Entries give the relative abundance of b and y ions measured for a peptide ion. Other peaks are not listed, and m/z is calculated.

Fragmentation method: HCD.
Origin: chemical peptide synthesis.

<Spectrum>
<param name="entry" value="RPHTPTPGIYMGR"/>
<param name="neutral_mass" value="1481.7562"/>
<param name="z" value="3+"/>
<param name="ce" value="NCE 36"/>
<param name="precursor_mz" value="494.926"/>
<mass>175.1190 196.1137 232.1404 246.6375 254.1611 345.6877 363.1809 391.2201 397.2049 422.7249 492.2677 526.2442 639.3283 690.3682 696.3497 793.4025 844.4424 894.4502 991.5030</mass>
<rel_int>220 50 100 130 509 70 240 150 230 40 330 659 250 210 749 999 120 60 70</rel_int>
<assignment>"y1" "b3^2" "y2" "b4^2" "b2" "b6^2" "y3" "b3" "y7^2" "b8^2" "b4" "y4" "y5" "b6" "y6" "y7" "b8" "y8" "y9"</assignment>
</Spectrum>

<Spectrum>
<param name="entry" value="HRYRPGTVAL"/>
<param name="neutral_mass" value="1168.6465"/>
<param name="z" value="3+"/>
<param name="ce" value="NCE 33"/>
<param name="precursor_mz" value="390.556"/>
<mass>132.1019 203.1390 294.1673 307.1695 384.2066 434.7305 484.2647 519.7832 613.3317 868.4537 967.5220</mass>
<rel_int>909 210 60 70 70 999 979 470 30 40 40</rel_int>
<assignment>"y1" "y2" "b2" "b4^2" "b6^2" "b7^2" "b8^2" "b9^2" "b4" "b7" "b8"</assignment>
</Spectrum>

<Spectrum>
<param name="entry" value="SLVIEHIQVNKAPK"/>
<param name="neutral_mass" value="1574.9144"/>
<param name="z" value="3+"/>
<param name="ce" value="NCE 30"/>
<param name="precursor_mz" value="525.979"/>
<mass>147.1128 201.1234 244.1656 300.1918 315.2027 443.2976 517.8089 557.3406 567.3193 582.3302 638.8723 656.4090 688.4064 744.9485 784.4676 897.5516 1034.6106 1133.6313 1163.6531</mass>
<rel_int>80 400 290 70 70 10 190 40 10 230 519 40 999 20 70 60 30 30 10</rel_int>
<assignment>"y1" "b2" "y2" "b3" "y3" "y4" "y9^2" "y5" "b10^2" "y10^2" "y11^2" "y6" "y12^2" "y13^2" "y7" "y8" "y9" "b10" "y10"</assignment>
</Spectrum>

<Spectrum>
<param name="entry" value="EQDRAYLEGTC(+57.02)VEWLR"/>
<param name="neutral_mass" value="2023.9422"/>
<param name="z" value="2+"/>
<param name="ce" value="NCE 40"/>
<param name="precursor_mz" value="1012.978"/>
<mass>175.1190 258.1085 288.2030 474.2823 529.2365 603.3250 763.3369 826.9143 862.4240 876.4210 1005.4636 1020.4931 1149.5358 1262.6198 1323.5634 1425.6831 1496.7202 1551.6744</mass>
<rel_int>999 80 150 250 140 100 110 380 90 130 250 470 310 190 110 180 180 160</rel_int>
<assignment>"y1" "b2" "y2" "y3" "b4" "y4" "b6" "y13^2" "y6" "b7" "b8" "y8" "y9" "y10" "b11" "y11" "y12" "b13"</assignment>
</Spectrum>

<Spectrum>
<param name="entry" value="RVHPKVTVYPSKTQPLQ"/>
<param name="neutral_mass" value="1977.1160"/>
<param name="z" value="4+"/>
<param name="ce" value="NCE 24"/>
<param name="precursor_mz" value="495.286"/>
<mass>147.0764 260.1605 309.6954 357.2133 359.2296 360.8819 393.2357 409.7534 422.2435 449.7533 459.2876 490.2885 529.3031 531.2849 540.8193 541.3106 573.6616 589.3456 611.3562 632.8617 696.9092 714.4145 717.4518 801.4465 811.4623 898.4993 1080.6312</mass>
<rel_int>809 50 50 130 90 80 230 70 20 150 470 20 40 20 589 999 140 30 629 60 20 30 20 70 60 160 10</rel_int>
<assignment>"y1" "y2" "b5^2" "y3" "b6^2" "b9^3" "b3" "b7^2" "b11^3" "y8^2" "b8^2" "b4" "y14^3" "y9^2" "b9^2" "b14^3" "b15^3" "b10^2" "b16^3" "b11^2" "b12^2" "y6" "b6" "y7" "b14^2" "y8" "b9"</assignment>
</Spectrum>

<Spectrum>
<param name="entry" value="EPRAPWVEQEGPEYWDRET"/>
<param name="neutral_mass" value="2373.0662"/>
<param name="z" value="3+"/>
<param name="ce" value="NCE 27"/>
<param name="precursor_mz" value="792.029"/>
<mass>120.0655 227.1026 249.1081 353.6614 369.1901 383.2037 405.2092 418.7243 435.1931 454.2408 483.2456 520.2361 547.2749 548.2407 551.2936 576.7515 611.7962 640.3069 641.2728 705.3021 706.3155 737.3729 753.3546 834.8863 836.4413 869.3788 965.4839 998.4214 1063.4900 1093.5425 1095.4741 1128.0112 1152.4956 1222.5851 1279.6066 1281.5382 1409.5968 1505.7019 1538.6394</mass>
<rel_int>60 240 20 10 20 90 330 120 30 120 130 430 170 759 30 290 160 90 50 70 749 420 40 30 639 609 440 180 40 210 719 30 999 240 270 340 110 20 70</rel_int>
<assignment>"y1" "b2" "y2" "y5^2" "b6^2" "b3" "y3" "b7^2" "y6^2" "b4" "b8^2" "y4" "b9^2" "y8^2" "b5" "y9^2" "b10^2" "b11^2" "y10^2" "y11^2" "y5" "b6" "b13^2" "b14^2" "b7" "y6" "b8" "y7" "b17^2" "b9" "y8" "b18^2" "y9" "b10" "b11" "y10" "y11" "b13" "y12"</assignment>
</Spectrum>

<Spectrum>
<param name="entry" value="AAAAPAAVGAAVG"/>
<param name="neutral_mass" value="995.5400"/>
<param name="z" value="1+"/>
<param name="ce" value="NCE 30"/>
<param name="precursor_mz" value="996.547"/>
<mass>143.0815 214.1186 285.1557 382.2085 453.2456 473.2718 524.2827 544.3090 623.3511 680.3726 712.3988 751.4097 783.4359 822.4468 921.5153</mass>
<rel_int>30 380 460 629 949 120 999 70 819 879 380 769 60 559 100</rel_int>
<assignment>"b2" "b3" "b4" "b5" "b6" "y6" "b7" "y7" "b8" "b9" "y9" "b10" "y10" "b11" "b12"</assignment>
</Spectrum>